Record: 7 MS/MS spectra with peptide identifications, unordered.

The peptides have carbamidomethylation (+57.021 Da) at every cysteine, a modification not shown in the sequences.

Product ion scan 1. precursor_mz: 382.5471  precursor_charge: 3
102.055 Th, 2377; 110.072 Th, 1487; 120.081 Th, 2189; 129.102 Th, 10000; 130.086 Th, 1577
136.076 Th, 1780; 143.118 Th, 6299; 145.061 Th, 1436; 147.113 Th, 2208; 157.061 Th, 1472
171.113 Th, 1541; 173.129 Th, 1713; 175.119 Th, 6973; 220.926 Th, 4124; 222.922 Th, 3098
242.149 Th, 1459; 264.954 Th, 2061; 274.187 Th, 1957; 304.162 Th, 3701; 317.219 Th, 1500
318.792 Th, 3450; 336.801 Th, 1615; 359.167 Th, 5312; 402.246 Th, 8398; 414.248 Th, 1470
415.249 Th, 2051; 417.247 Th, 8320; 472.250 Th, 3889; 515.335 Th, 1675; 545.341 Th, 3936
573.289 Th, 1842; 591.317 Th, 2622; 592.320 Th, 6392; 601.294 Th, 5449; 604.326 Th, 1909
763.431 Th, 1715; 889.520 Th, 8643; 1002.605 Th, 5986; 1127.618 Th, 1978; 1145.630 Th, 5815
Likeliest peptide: SRDLEKLER
Chance of being right: 0.99
PTMs: none
Bond coverage: 6 of 8
Order not shown by the fragments: S1-D3
Peak annotations:
- 417.247: y3
- 175.119: y1
- 1145.630: parent
- 601.294: b5
- 359.167: b3
- 545.341: y4
- 472.250: b4
- 304.162: y2
- 102.055: immonium E

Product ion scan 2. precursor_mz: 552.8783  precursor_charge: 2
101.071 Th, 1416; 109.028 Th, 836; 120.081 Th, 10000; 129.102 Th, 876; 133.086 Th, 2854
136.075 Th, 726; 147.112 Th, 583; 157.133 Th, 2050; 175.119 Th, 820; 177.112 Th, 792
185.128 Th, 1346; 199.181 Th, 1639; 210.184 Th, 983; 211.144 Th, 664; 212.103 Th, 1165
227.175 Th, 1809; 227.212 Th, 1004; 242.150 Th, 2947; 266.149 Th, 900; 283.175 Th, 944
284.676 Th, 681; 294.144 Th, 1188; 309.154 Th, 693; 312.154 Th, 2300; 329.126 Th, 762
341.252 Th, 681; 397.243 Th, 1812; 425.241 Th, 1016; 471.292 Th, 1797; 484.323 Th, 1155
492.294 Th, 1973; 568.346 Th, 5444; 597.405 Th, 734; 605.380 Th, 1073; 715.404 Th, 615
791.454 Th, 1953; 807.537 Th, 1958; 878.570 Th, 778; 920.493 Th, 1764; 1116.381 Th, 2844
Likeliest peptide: LLAPLLPVLR
Chance of being right: 0.90
PTMs: none
Bond coverage: 5 of 9
Order not shown by the fragments: P4-L5, P7-L9
Peak annotations:
- 807.537: y7
- 227.175: b2
- 199.181: a2
- 484.323: y4
- 175.119: y1
- 878.570: y8
- 597.405: y5

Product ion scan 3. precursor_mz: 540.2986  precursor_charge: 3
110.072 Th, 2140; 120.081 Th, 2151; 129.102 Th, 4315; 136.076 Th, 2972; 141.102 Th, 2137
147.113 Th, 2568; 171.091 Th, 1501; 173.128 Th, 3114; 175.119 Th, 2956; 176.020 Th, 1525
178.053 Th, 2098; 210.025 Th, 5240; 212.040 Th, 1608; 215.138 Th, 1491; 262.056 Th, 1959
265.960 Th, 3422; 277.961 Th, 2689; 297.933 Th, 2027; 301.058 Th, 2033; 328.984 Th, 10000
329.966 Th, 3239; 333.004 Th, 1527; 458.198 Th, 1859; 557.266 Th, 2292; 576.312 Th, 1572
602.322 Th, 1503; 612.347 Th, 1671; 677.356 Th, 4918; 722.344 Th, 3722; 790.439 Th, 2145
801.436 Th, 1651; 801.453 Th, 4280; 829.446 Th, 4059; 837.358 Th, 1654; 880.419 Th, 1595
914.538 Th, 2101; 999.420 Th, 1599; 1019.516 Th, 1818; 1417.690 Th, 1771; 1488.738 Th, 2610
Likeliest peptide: KRPFYHLTVTNSR
Chance of being right: 0.90
PTMs: none
Bond coverage: 4 of 12
Order not shown by the fragments: K1-H6, V9-S12
Peak annotations:
- 677.356: y6
- 801.453: a6
- 829.446: b6
- 136.076: immonium Y
- 175.119: y1
- 120.081: immonium F
- 790.439: y7
- 110.072: immonium H
- 576.312: y5

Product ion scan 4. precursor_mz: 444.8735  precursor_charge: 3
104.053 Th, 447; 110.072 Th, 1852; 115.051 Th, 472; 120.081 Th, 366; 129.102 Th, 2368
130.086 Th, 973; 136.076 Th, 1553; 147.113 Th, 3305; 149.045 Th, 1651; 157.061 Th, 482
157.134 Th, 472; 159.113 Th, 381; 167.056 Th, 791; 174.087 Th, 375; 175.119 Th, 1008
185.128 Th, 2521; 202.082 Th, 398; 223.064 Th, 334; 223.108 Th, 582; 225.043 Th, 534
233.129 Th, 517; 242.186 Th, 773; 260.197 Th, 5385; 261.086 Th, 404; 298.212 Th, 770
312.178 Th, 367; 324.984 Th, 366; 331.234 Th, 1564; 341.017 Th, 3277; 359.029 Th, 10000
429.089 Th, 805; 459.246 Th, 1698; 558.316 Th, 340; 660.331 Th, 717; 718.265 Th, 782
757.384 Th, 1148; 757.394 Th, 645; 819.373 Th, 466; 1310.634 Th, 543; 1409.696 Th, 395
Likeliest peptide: SGHYDNTVFHR
Chance of being right: 0.90
PTMs: none
Bond coverage: 4 of 10
Order not shown by the fragments: S1-T7
Peak annotations:
- 110.072: immonium H
- 459.246: y3
- 136.076: immonium Y
- 175.119: y1
- 312.178: y2
- 120.081: immonium F
- 558.316: y4

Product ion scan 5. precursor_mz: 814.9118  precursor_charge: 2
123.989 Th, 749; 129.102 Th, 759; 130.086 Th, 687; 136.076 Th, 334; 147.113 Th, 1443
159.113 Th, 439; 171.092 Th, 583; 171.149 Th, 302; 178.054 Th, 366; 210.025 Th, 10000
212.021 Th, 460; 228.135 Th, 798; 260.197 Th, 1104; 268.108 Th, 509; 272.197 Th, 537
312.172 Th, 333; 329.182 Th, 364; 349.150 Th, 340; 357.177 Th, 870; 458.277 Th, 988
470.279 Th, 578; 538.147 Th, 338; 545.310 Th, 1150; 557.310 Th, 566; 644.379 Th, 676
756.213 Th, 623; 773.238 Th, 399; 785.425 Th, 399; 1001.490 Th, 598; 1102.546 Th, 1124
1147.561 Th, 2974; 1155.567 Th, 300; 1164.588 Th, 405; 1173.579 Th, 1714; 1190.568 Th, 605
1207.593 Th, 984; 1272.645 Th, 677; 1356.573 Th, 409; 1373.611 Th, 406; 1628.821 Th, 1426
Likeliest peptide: GGLEVATTDKEFSFK
Chance of being right: 0.99
PTMs: none
Bond coverage: 7 of 14
Order not shown by the fragments: G1-L3, T8-D9, K10-F14
Peak annotations:
- 1173.579: y10
- 147.113: y1
- 1628.821: parent
- 1102.546: y9
- 357.177: b4
- 228.135: b3
- 129.102: y1-H2O
- 130.086: y1-NH3
- 1272.645: y11
- 1001.490: y8
- 785.425: y6
- 329.182: a4
- 1155.567: y10-H2O

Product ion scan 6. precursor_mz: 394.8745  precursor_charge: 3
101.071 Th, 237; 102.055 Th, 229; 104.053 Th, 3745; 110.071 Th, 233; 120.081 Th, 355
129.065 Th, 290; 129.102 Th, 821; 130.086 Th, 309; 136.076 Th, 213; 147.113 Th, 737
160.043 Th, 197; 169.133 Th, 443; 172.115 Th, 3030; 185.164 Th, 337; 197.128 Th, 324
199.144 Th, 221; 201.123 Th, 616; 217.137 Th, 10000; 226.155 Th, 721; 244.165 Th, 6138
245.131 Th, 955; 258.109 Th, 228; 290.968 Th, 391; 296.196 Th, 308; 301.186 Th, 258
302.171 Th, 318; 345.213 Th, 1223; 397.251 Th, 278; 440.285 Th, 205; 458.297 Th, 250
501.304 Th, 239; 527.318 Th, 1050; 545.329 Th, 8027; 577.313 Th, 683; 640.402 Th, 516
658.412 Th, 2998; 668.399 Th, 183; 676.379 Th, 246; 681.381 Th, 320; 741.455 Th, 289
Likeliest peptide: MGAEIFHHLK
Chance of being right: 0.90
PTMs: none
Bond coverage: 3 of 9
Order not shown by the fragments: M1-I5, F6-H7, H8-L9
Peak annotations:
- 104.053: immonium M
- 129.102: y1-H2O
- 147.113: y1
- 120.081: immonium F
- 681.381: y5
- 130.086: y1-NH3
- 397.251: y3
- 110.071: immonium H
- 102.055: immonium E

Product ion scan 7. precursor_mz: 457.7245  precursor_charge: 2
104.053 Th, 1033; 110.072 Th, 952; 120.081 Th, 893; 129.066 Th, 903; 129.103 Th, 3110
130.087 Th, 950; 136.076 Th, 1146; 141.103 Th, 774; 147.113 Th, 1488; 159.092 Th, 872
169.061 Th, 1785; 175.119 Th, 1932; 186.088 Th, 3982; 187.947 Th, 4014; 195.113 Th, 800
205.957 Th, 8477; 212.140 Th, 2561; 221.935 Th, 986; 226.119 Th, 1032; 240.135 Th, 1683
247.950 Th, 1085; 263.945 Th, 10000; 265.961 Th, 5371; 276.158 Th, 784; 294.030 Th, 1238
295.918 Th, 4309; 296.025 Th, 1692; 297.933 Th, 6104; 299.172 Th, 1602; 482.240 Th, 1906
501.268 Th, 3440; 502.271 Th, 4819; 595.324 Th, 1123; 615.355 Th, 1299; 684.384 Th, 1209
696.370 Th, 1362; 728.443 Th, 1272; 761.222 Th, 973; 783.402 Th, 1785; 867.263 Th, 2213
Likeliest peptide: MSTLSGYR
Chance of being right: 0.90
PTMs: none
Bond coverage: 5 of 7
Order not shown by the fragments: S5-Y7
Peak annotations:
- 175.119: y1
- 482.240: y4
- 783.402: y7
- 696.370: y6
- 136.076: immonium Y
- 595.324: y5
- 104.053: immonium M

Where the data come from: Digested with trypsin. Fragments with a clear isotope pattern were recalculated as singly charged ions.